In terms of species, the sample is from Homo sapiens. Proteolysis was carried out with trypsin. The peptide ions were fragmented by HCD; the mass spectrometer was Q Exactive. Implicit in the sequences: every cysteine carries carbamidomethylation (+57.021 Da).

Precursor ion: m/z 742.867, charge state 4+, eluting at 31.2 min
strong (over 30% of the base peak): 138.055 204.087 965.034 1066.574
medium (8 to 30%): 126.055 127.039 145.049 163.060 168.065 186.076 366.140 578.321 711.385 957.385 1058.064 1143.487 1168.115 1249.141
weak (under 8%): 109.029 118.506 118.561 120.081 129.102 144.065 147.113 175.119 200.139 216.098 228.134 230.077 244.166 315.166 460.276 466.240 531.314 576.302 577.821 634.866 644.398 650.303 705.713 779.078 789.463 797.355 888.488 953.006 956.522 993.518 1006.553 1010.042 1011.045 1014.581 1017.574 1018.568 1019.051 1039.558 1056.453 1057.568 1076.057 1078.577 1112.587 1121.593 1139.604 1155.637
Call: NLEKN(+1038.38)STKQEILAALEK with an M+1 precursor, probability 0.90
Modified residues: an N-glycan of composition HexNAc2Hex3Fuc1 on N5
Calculated monoisotopic mass: 2966.4330 Da
Intensity explained: 58%
Bonds covered: 6 of 16
Protein: Prosaposin (PSAP, P07602)
Order not fixed by the main ion series: N1-L2, E3-K8, Q9-I11, A14-E16
Matched peaks: [(129.102, "y1-18"), (138.055, "HexNAc fragment oxonium"), (144.065, "HexNAc fragment oxonium"), (147.113, "y1"), (168.065, "HexNAc-2H2O oxonium"), (186.076, "HexNAc-H2O oxonium"), (200.139, "a2"), (204.087, "HexNAc oxonium"), (228.134, "b2"), (366.140, "HexHexNAc oxonium"), (460.276, "y4"), (531.314, "y5"), (644.398, "y6"), (711.385, "Y1(3+)"), (779.078, "Y2(3+)"), (965.034, "Y0(2+)"), (1014.581, "y9"), (1066.574, "Y1(2+)"), (1139.604, "Y1+Fuc(2+)"), (1168.115, "Y2(2+)"), (1249.141, "Y3(2+)")]